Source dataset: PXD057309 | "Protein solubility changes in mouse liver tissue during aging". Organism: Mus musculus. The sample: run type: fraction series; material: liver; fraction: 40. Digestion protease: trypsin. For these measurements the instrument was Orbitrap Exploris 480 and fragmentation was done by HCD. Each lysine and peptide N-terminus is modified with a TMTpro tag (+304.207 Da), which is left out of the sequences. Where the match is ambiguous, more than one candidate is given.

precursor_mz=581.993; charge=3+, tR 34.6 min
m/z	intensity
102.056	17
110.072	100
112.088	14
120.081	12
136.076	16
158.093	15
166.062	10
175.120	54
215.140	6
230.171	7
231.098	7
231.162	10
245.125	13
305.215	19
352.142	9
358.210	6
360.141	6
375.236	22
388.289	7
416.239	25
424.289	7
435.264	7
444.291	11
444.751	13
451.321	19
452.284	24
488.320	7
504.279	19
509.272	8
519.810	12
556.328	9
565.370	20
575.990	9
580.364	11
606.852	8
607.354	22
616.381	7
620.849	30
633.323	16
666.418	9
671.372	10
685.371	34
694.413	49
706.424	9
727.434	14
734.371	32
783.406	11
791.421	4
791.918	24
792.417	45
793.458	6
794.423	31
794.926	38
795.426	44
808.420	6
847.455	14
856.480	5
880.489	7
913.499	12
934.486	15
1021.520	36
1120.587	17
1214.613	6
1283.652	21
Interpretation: RYVSSLTEEISR
Chance of being right: 99%
Mods: only the fixed ones
Monoisotopic mass: 1742.9488 Da
Protein: Protein ERGIC-53 (Lman1, Q9D0F3)
Residues: 369-380
Protein's organism: Mus musculus
Fragment annotation: y1 at 175.120, y3 at 375.236, y4 at 504.279, y5 at 633.323, y6 at 734.371, y7 at 847.455, y8 at 934.486, y9 at 1021.520, y10 at 1120.587, y11 at 1283.652, b1++ at 231.162, b7++ at 556.328, b8++ at 620.849, b9++ at 685.371, y1-NH3 at 158.093, y2-NH3 at 245.125, y3-NH3 at 358.210, b2-NH3 at 607.354, b3-NH3 at 706.424, b4-NH3 at 793.458, b5-NH3 at 880.489, precursor-H2O+++ at 575.990, internal-TEE at 360.141, E immonium at 102.056, R-NH3 immonium at 112.088, Y immonium at 136.076, tag ion at 305.215